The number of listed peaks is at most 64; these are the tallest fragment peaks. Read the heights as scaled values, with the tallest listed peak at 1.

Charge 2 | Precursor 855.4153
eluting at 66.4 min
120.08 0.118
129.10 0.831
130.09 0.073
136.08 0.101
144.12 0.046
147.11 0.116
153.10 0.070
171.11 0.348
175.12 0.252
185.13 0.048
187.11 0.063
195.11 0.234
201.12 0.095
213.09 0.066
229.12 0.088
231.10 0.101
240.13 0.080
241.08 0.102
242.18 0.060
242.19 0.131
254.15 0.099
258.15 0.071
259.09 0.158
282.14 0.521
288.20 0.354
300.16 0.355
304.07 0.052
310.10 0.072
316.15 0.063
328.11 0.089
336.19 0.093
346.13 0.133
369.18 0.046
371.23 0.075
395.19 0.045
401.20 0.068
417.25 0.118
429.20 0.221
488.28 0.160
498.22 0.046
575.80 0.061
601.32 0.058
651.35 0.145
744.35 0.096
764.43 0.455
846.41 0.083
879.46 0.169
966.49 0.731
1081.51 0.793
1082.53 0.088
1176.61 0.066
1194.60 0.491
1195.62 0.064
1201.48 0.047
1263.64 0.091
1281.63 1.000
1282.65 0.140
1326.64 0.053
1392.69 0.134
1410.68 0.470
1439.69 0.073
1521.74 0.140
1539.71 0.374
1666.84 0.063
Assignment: [Acetyl]-KEESLDSDLYAELR
Posterior probability: 0.99
Modified residues: acetylation on the N-terminus
Calculated mass: 1708.8156 Da
Error: +0.3 ppm
From protein: Platelet basic protein (PPBP, P02775)
Position in protein: 49-62
Species: Homo sapiens
Measured neutral mass: 1708.816 Da
Residues the ladder does not order: none
Explained peaks: 136.08: imm Y; 171.11: b1; 175.12: y1; 201.12: internal SL; 229.12: internal LD; 231.10: internal EE-CO; 241.08: internal EE-H2O; 259.09: internal EE; 282.14: b2-H2O; 288.20: y2; 300.16: b2; 316.15: internal SLD; 328.11: internal EES-H2O; 346.13: internal EES; 401.20: a3; 417.25: y3; 429.20: b3; 488.28: y4; 498.22: b4-H2O; 651.35: y5; 744.35: b6; 764.43: y6; 846.41: p-H2O++; 879.46: y7; 966.49: y8; 1081.51: y9; 1194.60: y10; 1281.63: y11; 1410.68: y12; 1539.71: y13

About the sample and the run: This sample is of Homo sapiens origin. Sample details: clinical group: histologically normal; time: adult; material: platelets; extract: SDS-PAGE gel protein fractionation; method: gel fractionation, LTQ Orbitrap Elite; fraction: 22. Fragmentation used: HCD.